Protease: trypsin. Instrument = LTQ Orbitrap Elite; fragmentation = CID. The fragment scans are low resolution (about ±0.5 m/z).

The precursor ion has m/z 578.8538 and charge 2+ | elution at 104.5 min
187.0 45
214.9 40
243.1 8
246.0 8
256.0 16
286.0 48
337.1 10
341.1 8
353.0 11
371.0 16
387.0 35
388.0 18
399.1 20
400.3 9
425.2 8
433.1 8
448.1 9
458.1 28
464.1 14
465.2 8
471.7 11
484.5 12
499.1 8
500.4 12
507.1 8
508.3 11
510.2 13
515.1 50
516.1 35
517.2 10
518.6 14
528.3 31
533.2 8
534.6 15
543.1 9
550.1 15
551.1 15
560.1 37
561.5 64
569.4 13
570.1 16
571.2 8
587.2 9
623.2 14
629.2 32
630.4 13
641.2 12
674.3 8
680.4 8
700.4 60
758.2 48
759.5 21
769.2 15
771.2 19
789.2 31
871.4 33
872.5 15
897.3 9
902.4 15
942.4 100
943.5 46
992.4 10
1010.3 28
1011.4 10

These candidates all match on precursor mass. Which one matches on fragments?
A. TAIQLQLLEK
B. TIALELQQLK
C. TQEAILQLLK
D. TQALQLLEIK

Select B (TIALELQQLK). Matched b and y fragment ions: 5 for A, 15 for B, 6 for C and 4 for D.

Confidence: almost certain
Ions assigned:
- a2, 187.0
- b2, 214.9
- y2-17, 243.1
- b3, 286.0
- y3-17 or a4, 371.0
- y3, 388.0
- b4, 399.1
- y8^2, 471.7
- y4-17, 499.1
- b5-18, 510.2
- y9^2, 528.3
- b6-18, 623.2
- y5, 629.2
- y5 iso1, 630.4
- b6, 641.2
- y6, 758.2
- b7, 769.2
- y7, 871.4
- y7 iso1, 872.5
- b8, 897.3
- y8, 942.4
- y8 iso1, 943.5
- b9-18, 992.4
- b9, 1010.3
- b9 iso1, 1011.4